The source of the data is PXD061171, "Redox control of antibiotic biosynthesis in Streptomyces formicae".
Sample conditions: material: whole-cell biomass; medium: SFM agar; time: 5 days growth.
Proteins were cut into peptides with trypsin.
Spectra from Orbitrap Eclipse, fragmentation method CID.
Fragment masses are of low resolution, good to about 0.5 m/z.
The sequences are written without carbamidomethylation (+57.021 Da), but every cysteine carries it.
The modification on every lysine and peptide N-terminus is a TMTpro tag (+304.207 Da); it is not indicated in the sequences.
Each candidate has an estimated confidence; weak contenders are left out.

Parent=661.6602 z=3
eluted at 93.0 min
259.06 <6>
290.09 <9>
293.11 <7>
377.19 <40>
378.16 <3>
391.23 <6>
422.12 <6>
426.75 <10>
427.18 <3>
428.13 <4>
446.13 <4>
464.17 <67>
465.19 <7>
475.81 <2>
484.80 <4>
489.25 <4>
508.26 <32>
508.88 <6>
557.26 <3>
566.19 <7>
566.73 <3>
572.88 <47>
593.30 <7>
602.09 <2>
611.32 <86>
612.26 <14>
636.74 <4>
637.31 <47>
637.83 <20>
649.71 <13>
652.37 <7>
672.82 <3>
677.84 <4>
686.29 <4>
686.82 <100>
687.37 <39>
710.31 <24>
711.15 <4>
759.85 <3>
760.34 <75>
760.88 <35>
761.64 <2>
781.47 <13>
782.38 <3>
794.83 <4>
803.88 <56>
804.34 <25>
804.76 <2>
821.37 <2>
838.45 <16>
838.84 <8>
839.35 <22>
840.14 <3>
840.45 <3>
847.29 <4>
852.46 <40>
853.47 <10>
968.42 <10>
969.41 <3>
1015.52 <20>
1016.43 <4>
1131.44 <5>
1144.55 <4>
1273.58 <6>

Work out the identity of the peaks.
y2 +DR	290.09
y3 +S	377.19
y4 +S	464.17
y5 +F	611.32
y6 +V	710.31
y7 +E	839.35
y8 +E	968.42
y8^2	484.80
y9 +Y	1131.44
y9^2	566.19
b2 +LA	489.25
b3 +Y	652.37
b4 +E	781.47
b5 +A	852.46
b5^2	426.75
b6 +Y	1015.52
b6^2	508.26
b7 +E	1144.55
b7^2	572.88
b8 +E	1273.58
b8^2	637.31
b9^2 +V	686.82
b10^2 +F	760.34
b11^2 +S	803.88
y4-18	446.13
y7-18	821.37
y9-18^2	557.26
b9-18^2	677.84
b11-18^2	794.83
b12-18^2	838.45
y3 isotope	378.16
y4 isotope	465.19
y5 isotope	612.26
y6 isotope	711.15
b4 isotope	782.38
b5 isotope	853.47
y8 isotope	969.41
b6 isotope	1016.43

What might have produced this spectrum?
LAYEAYEEVFSSDR (0.99)

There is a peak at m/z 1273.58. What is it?
The annotation at m/z 1273.58 is b8, which stands for the first 8 residues (LAYEAYEE), charge 1+.

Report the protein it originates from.
Transaldolase (tal, A0ABY3WP37), residues 237 to 250.

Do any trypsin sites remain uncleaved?
None present.

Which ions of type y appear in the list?
y2, y3, y4, y5, y6, y7, y8 and y9.